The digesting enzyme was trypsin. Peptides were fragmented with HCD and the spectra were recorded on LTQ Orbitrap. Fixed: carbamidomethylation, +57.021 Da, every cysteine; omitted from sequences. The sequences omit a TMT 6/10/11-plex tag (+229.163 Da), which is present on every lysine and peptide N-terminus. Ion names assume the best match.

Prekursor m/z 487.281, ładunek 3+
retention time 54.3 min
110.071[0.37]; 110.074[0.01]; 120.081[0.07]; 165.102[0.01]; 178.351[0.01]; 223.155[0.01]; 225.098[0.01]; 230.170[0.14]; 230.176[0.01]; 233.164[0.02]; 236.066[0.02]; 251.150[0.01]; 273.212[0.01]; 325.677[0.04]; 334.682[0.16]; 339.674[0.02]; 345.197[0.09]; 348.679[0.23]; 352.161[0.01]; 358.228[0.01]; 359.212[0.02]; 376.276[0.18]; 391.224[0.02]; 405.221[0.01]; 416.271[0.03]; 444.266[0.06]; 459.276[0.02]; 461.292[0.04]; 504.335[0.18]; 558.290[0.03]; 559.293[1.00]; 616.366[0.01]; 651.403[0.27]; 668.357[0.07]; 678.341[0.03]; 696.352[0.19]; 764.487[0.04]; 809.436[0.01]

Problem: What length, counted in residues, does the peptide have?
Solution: It has 8 residues.

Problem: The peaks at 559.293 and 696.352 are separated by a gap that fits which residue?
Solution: Gap 137.059: histidine (H), residue mass 137.059.

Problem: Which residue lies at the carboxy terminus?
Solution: Lysine, K.

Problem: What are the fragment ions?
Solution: y_1 at 376.276, y_2 at 504.335, y_3 at 651.403, y_4 at 764.487, b_1 at 345.197, b_2 at 444.266, b_3 at 559.293, b_4 at 696.352, b_4^2+ at 348.679, b_5 at 809.436, b_5^2+ at 405.221, b_4-H2O at 678.341, b_4-H2O^2+ at 339.674, a_2 at 416.271, a_4 at 668.357, internal-HL-CO at 223.155, internal-HL at 251.150, internal-VDH at 352.161, immonium H at 110.071, immonium F at 120.081, cleaved tag at 230.170

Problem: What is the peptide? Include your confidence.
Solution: DVDHLFQK
Est. probability: 0.99

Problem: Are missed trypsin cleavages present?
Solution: None were missed.